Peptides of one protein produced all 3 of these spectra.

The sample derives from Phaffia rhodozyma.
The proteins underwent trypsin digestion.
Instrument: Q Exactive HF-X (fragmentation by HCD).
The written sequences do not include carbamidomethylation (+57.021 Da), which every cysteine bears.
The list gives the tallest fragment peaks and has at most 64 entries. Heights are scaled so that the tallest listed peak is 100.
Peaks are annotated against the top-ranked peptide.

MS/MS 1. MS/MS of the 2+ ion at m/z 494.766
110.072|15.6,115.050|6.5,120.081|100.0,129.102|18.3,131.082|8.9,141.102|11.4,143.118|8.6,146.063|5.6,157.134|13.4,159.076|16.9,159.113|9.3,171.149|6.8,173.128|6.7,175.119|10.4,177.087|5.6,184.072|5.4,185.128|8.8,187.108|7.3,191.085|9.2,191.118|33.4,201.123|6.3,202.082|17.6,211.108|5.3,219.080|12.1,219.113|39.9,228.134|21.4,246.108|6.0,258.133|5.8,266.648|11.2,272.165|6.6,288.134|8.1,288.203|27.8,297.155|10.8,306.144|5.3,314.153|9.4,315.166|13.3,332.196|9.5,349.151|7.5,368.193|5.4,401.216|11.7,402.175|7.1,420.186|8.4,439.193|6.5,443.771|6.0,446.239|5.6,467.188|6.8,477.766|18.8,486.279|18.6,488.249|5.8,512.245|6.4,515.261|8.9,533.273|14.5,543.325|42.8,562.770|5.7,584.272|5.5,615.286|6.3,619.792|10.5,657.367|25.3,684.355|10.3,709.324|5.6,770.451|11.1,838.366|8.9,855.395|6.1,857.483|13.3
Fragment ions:
175.119: y1 +R
543.325: y5
272.165: y5^2
657.367: y6 +N
770.451: y7 +I
857.483: y8 +S
219.080: b2 +MS
314.153: b3-H2O
191.085: a2
Candidate: MSINPSLAR, 99%

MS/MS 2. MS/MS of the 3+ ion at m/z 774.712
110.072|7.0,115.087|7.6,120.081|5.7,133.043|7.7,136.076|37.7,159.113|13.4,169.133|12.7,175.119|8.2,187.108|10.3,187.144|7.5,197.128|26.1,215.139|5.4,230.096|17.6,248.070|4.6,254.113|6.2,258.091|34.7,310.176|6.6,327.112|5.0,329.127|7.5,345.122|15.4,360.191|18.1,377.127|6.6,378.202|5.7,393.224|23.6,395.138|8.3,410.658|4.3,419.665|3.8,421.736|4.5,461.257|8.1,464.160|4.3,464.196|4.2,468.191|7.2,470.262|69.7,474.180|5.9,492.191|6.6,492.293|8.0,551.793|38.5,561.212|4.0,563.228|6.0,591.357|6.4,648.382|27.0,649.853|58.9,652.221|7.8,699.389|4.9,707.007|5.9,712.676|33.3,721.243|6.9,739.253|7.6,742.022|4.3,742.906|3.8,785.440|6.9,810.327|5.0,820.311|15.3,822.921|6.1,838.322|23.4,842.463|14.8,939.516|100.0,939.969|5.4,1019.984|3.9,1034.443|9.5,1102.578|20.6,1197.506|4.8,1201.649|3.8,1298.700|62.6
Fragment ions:
175.119: y1 +R
492.293: y4 +AFV
591.357: y5 +V
648.382: y6 +G
785.440: y7 +H
393.224: y7^2
842.463: y8 +G
421.736: y8^2
939.516: y9 +P
470.262: y9^2
1102.578: y10 +Y
551.793: y10^2
1201.649: y11 +V
1298.700: y12 +P
649.853: y12^2
699.389: y13^2 +V
742.906: y14^2 +S
822.921: y15^2 +C
939.969: y17^2 +SF
1019.984: y18^2 +C
712.676: y19^3 +P
187.108: b2 +VS
838.322: b7
820.311: b7-H2O
159.113: a2
810.327: a7
169.133: int. VP-CO
197.128: int. VP
230.096: int. PC-CO
248.070: int. CS
258.091: int. PC
327.112: int. SPC-H2O
345.122: int. SPC
360.191: int. PVY
377.127: int. CSF-H2O
395.138: int. CSF
492.191: int. PCSF
652.221: int. PCSFC
739.253: int. PCSFCS
110.072: imm(H)
120.081: imm(F)
133.043: imm(C(cam))
136.076: imm(Y)
Candidate: VSPCSFCSVPVYPGHGVAFVR, 99%

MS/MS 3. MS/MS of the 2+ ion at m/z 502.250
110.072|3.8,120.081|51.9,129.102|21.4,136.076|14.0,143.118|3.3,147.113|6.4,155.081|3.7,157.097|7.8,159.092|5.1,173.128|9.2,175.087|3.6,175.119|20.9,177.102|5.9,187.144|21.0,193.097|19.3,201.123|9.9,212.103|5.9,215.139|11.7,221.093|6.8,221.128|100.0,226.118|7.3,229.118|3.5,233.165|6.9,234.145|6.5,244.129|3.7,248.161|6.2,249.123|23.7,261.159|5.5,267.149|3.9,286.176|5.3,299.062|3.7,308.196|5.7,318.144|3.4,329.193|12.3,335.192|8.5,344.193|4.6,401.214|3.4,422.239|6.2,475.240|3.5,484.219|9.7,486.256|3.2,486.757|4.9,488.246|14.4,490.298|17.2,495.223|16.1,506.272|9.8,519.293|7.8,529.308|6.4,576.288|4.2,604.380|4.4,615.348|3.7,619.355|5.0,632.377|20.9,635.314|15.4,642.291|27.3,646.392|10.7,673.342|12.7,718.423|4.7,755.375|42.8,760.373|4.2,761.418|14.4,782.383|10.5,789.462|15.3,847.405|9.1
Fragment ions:
147.113: y1 +K
234.145: y2 +S
335.192: y3 +T
495.223: y4 +C
642.291: y5 +F
755.375: y6 +L
249.123: b2 +TF
129.102: y1-H2O
344.193: b3-H2O
221.128: a2
120.081: imm(F)
Candidate: TFLFCTSK, 99%

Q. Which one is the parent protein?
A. Ribosome biogenesis protein RLP24 (A0A0F7SHN6).

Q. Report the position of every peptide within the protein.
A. VSPCSFCSVPVYPGHGVAFVR (3-23), TFLFCTSK (28-35), MSINPSLAR (112-120).

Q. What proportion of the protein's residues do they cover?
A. The sequence coverage is 38 of 196 residues, equal to 19%.